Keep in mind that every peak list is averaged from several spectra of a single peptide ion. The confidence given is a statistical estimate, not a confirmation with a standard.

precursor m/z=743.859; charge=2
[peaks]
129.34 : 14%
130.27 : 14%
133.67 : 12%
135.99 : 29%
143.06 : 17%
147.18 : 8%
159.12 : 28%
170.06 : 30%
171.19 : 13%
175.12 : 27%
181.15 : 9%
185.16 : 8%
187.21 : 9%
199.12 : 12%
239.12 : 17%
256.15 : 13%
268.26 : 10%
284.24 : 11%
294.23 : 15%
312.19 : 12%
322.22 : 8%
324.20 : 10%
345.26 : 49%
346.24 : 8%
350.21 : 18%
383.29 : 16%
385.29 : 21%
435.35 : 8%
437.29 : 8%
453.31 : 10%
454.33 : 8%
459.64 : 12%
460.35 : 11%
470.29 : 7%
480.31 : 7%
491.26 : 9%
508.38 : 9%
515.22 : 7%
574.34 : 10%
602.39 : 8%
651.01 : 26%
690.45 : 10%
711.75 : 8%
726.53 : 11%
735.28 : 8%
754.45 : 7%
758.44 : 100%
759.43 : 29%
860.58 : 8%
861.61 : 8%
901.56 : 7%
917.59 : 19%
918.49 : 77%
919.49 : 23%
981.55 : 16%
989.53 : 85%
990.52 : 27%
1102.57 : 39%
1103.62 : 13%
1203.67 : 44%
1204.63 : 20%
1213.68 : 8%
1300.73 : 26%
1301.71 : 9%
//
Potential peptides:
1. WPTLAC[+57.0215]PSNDGLR: confident
Formula: C64H99N19O20S
Monoisotopic mass: 1485.7034 Da
Matched intensity: 59%
Bond coverage: 10 of 12
Residues whose order the peaks leave open: P7-S8, G11-L12
Fragment matches: y1 (175.12), y3 (345.26), y4 (460.35), y5 (574.34), y7 (758.44), y8 (918.49), y9 (989.53), y10 (1102.57), y11 (1203.67), y11^2+ (602.39), y12 (1300.73), y12^2+ (651.01), b2 (284.24), b3 (385.29), y6-H2O^2+ (322.22), y8-NH3 (901.56), b4-H2O (480.31), a2 (256.15), a4 (470.29), y7 M+1 (759.43), y8 M+1 (919.49), y9 M+1 (990.52), y10 M+1 (1103.62), y11 M+1 (1204.63), y12 M+1 (1301.71)

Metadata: Origin (species): Zea mays. Fragmentation was done with HCD. Fragments were measured at unit resolution, so match them within 0.5 m/z.